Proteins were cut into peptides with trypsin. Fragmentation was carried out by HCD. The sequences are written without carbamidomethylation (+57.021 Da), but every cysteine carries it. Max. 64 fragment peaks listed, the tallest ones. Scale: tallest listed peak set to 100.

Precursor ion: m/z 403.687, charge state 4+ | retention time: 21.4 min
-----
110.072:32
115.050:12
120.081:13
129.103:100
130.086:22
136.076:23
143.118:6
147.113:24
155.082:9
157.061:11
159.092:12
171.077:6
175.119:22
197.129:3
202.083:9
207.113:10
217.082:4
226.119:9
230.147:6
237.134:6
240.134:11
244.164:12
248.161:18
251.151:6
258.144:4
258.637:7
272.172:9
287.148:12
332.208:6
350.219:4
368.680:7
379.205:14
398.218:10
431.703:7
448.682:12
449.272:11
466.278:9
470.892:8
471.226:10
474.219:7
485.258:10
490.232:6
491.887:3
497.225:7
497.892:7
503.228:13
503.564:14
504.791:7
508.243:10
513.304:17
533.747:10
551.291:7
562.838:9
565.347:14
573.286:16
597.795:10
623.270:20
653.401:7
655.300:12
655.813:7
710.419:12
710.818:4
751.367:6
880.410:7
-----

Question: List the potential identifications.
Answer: SNTDKWEKDEMTK (99%)

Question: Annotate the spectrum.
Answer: y1-H2O+ (129.103) | y1+ (147.113) | y1-NH3+ (130.086) | y5+ (623.270) | y2+ (248.161) | y3+ (379.205) | imm(W) (159.092) | y4+ (508.243) | y11+++ M+1 (471.226) | y9++ (597.795) | y8++ (533.747) | b2+ (202.083) | y11+++ (470.892) | y7+ (880.410) | y7-H2O++ (431.703) | y4-H2O+ (490.232) | y2-H2O+ (230.147) | y6+ (751.367)

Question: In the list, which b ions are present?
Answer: b2.